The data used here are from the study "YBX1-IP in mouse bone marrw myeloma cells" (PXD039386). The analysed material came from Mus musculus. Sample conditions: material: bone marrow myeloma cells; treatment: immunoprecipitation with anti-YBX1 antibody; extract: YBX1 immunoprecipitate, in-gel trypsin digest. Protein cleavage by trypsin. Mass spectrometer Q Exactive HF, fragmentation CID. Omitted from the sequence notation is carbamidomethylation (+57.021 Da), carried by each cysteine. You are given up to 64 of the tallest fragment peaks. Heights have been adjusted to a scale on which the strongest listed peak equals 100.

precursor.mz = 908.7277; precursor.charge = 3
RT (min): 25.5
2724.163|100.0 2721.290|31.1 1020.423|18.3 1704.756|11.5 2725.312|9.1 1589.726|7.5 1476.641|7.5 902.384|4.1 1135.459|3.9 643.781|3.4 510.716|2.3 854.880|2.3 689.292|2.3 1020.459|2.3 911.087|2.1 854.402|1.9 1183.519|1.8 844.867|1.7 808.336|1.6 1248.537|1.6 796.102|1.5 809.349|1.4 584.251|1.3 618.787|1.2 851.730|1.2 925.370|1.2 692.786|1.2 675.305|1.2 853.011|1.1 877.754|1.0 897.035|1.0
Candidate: MDLSHPVHADNCVLDPDTGECWR
Confidence: highly likely
Mods: only the fixed ones | Molecular formula: C113H170N34O39S3 | Calculated monoisotopic mass: 2723.1527 Da | Precursor mass error: +3.2 ppm | Bonds covered: 6 of 22 | Protein: Prolyl 3-hydroxylase 3 (P3h3, Q8CG70) | Protein positions: 573-595 | Taxon: Mus musculus | Measured neutral mass: 2723.161 Da
Interpreted peaks: 2724.163: prec; 1020.423: y8; 1704.756: b15; 1589.726: b14; 1476.641: b13; 1135.459: y9; 510.716: y8++; 689.292: b12++; 808.336: y6; 1248.537: y10; 584.251: b5